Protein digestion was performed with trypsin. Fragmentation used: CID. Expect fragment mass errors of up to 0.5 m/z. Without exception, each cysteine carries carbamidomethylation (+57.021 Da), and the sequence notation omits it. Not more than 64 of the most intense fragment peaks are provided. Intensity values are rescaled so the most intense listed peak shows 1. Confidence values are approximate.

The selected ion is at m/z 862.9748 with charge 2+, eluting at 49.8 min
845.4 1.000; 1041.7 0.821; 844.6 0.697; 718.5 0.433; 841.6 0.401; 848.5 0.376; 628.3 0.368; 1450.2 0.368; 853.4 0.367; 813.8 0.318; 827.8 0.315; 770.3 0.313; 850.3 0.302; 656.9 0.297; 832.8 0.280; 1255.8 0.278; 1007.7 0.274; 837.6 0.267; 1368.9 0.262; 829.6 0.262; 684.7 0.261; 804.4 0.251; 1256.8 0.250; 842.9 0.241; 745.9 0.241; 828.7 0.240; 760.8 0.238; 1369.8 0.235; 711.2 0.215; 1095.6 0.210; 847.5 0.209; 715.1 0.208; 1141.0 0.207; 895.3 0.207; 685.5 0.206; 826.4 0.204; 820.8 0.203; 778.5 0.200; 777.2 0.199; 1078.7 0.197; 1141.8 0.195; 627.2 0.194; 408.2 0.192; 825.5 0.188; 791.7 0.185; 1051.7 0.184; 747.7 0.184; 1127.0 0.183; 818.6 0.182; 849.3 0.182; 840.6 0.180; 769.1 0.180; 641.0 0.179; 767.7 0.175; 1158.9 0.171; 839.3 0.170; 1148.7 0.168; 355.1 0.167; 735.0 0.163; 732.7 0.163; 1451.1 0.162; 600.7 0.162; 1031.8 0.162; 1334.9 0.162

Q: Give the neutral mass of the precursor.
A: That works out to 1723.935 Da: (m/z − 1.00728) × 2.

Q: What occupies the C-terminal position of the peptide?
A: That is lysine (K).

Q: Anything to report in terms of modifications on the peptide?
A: No reportable modification.

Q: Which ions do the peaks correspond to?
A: 718.5 y6; 1041.7 y9; 1255.8 y11; 628.3 y11++; 1368.9 y12; 770.3 y14++; 813.8 y15++; 684.7 b7; 1007.7 b10; 1334.9 b13; 837.6 y7-H2O; 1256.8 y11 isotope; 1369.8 y12 isotope

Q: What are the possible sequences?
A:
  VSAVLDVSVHTLLDEK [98%]

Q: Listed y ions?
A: y6, y9, y11, y12, y14 and y15.

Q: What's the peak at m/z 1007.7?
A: The peak at m/z 1007.7 comes from b10, that is, the first 10 residues (VSAVLDVSVH), charge 1+.